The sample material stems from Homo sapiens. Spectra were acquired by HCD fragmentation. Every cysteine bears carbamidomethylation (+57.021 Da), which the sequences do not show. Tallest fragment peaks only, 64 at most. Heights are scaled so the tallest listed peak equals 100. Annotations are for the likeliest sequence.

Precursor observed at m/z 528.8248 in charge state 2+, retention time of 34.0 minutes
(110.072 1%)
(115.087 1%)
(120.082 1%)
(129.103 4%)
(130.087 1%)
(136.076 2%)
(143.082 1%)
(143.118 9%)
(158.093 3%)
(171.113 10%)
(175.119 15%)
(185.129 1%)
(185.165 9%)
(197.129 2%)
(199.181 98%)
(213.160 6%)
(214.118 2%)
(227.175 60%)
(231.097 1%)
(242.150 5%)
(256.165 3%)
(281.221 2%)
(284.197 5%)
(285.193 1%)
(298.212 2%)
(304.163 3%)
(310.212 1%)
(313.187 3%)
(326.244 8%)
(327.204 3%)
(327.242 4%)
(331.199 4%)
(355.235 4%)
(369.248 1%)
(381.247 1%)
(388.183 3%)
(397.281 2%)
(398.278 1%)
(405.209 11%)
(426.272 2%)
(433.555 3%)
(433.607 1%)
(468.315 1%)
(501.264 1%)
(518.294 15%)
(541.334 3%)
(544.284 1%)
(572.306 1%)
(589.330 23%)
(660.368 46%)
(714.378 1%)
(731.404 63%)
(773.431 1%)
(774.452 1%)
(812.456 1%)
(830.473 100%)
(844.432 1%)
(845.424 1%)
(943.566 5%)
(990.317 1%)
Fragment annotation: 175.119 = y1; 304.163 = y2; 405.209 = y3; 518.294 = y4; 589.330 = y5; 660.368 = y6; 731.404 = y7; 830.473 = y8; 943.566 = y9; 227.175 = b2; 326.244 = b3; 397.281 = b4; 468.315 = b5; 158.093 = y1-NH3; 388.183 = y3-NH3; 501.264 = y4-NH3; 572.306 = y5-NH3; 714.378 = y7-NH3; 812.456 = y8-H2O; 199.181 = a2; 115.087 = internal-AA-CO; 143.082 = internal-AA; 143.118 = internal-VA-CO; 171.113 = internal-VA; 185.129 = internal-AL; 185.165 = internal-IV-CO; 213.160 = internal-IV; 214.118 = internal-AAA; 231.097 = internal-TE; 242.150 = internal-VAA; 256.165 = internal-AAL; 284.197 = internal-IVA; 313.187 = internal-VAAA; 327.204 = internal-AAAL; 355.235 = internal-IVAA
Top hit: IIVAAALTER
Probability: 0.99
Lower-ranked matches: none found
Modifications: none | Chemical formula: C47H85N13O14 | Intensity explained: 92% | Bond coverage: 9 of 9 | Protein: Probable serine carboxypeptidase CPVL (CPVL, Q9H3G5) | Position in protein: 389-398